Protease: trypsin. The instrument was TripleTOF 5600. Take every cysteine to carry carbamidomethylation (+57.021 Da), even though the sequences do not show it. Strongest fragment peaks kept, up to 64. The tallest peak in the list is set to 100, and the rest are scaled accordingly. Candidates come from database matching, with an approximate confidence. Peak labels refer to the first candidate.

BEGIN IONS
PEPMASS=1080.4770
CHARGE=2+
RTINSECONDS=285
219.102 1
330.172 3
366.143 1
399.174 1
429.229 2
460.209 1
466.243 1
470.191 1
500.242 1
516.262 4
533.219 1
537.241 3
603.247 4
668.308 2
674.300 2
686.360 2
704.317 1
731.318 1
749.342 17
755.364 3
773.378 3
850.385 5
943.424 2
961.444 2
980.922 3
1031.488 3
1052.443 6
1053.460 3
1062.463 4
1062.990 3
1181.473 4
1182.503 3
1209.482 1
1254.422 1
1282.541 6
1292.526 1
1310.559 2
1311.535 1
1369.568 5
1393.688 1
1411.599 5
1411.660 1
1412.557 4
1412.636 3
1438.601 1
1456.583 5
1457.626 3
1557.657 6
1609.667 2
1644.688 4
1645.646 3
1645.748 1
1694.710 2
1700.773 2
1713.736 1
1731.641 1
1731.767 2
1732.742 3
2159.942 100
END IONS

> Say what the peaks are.
y7	749.342
y8 +T	850.385
y10 +SD	1052.443
y11 +E	1181.473
y12 +T	1282.541
y13 +S	1369.568
y14 +S	1456.583
y15 +T	1557.657
y16 +S	1644.688
b3 +SLE	330.172
b4 +V	429.229
b5 +S	516.262
b13	1310.559
b14 +T	1411.599
b17 +PDA	1694.710
y7-H2O	731.318
y14-H2O	1438.601
y17-H2O	1713.736
b8-H2O	773.378
b10-H2O	961.444
b13-H2O	1292.526
precursor	2159.942

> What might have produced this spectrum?
SLEVSSTSSTESDTPDAGFDK [confident]